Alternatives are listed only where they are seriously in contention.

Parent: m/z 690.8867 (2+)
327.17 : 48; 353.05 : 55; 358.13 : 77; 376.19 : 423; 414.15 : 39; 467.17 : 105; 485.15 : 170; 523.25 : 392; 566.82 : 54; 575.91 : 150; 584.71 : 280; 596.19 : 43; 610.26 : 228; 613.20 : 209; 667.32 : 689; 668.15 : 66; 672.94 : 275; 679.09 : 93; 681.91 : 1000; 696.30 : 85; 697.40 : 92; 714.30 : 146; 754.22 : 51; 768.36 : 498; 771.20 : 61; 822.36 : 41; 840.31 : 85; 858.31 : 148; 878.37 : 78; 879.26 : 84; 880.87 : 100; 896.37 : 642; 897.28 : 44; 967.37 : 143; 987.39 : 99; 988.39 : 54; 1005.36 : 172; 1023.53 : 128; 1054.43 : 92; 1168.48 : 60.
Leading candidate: IVNSAQTGSFK(+229.16) (99%)
Modifications: a TMT 6/10/11-plex tag on K11
Molecular formula: C58[13C]4H102N15[15N]O19
Calculated mass: 1379.7612 Da
Precursor mass error: -1.7 ppm
Explained intensity: 87%
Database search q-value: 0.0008
Source protein: ATP synthase F(0) complex subunit g, mitochondrial (ATP5MG, O75964)
Position in protein: 56-66
Species: Homo sapiens
Precursor neutral mass: 1379.759 Da
Peak identities:
327.17 : 48 [b3]; 353.05 : 55 [n/a]; 358.13 : 77 [y1-H2O]; 376.19 : 423 [y1]; 414.15 : 39 [b4]; 467.17 : 105 [b5-H2O]; 485.15 : 170 [b5]; 523.25 : 392 [y2]; 566.82 : 54 [n/a]; 575.91 : 150 [y9-H2O^2+]; 584.71 : 280 [y9^2+]; 596.19 : 43 [b6-NH3]; 610.26 : 228 [y3]; 613.20 : 209 [b6]; 667.32 : 689 [y4]; 668.15 : 66 [y4 M+1]; 672.94 : 275 [n/a]; 679.09 : 93 [n/a]; 681.91 : 1000 [precursor-H2O^2+]; 696.30 : 85 [b7-H2O]; 697.40 : 92 [n/a]; 714.30 : 146 [b7]; 754.22 : 51 [b8-NH3]; 768.36 : 498 [y5]; 771.20 : 61 [b8]; 822.36 : 41 [n/a]; 840.31 : 85 [b9-H2O]; 858.31 : 148 [b9]; 878.37 : 78 [y6-H2O]; 879.26 : 84 [n/a]; 880.87 : 100 [n/a]; 896.37 : 642 [y6]; 897.28 : 44 [y6 M+1]; 967.37 : 143 [y7]; 987.39 : 99 [b10-H2O]; 988.39 : 54 [n/a]; 1005.36 : 172 [b10]; 1023.53 : 128 [n/a]; 1054.43 : 92 [y8]; 1168.48 : 60 [y9].

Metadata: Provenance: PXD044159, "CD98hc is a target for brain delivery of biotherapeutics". The specimen is from Homo sapiens. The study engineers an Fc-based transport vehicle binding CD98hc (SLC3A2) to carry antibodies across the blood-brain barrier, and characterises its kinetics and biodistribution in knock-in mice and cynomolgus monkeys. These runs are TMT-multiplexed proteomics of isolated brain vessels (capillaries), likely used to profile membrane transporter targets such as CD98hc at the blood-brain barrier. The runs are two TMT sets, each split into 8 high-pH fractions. The protein sample was treated with trypsin for digestion. How were the spectra acquired? On Orbitrap Fusion, using CID. MS2 resolution: low (0.5 m/z tolerance).